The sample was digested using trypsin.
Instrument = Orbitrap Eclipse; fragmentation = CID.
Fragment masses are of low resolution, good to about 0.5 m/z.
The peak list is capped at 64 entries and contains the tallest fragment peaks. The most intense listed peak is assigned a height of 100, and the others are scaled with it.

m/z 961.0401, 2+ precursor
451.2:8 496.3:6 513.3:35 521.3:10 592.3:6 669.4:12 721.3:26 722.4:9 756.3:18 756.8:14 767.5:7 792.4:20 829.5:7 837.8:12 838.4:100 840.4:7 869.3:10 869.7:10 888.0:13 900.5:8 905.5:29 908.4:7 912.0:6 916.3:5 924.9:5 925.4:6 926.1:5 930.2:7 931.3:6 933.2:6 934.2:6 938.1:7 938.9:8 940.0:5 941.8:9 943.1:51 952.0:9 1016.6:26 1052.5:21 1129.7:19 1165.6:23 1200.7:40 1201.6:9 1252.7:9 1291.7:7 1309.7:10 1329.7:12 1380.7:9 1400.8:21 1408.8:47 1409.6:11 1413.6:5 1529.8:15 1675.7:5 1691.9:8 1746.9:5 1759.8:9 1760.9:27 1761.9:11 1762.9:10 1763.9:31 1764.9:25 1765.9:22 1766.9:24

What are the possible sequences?
[+304.2071]-SEAEALFLSGVPGALR (near certain)

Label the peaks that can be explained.
y5 513.3 | y7 669.4 | y8 756.3 | y9 869.7 | y10 1016.6 | y11 1129.7 | y12 1200.7 | y13 1329.7 | y14 1400.8 | y15 1529.8 | b2 521.3 | b3 592.3 | b4 721.3 | b5 792.4 | b6 905.5 | b7 1052.5 | b8 1165.6 | b9 1252.7 | b10 1309.7 | b11 1408.8 | b15 1746.9 | y5-NH3 496.3 | b10-H2O 1291.7 | a11 1380.7 | precursor-H2O²⁺ 952.0 | b4 isotope 722.4 | y12 isotope 1201.6 | b11 isotope 1409.6

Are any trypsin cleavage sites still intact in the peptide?
Zero missed sites.

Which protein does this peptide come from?
Transcriptional regulator, DeoR family (KY5_2169, A0A291Q6S8), residues 78 to 93.

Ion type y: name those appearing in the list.
y5, y7, y8, y9, y10, y11, y12, y13, y14 and y15.

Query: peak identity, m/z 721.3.
The peak at m/z 721.3 belongs to b4, i.e. the first 4 residues (SEAE), charge 1+.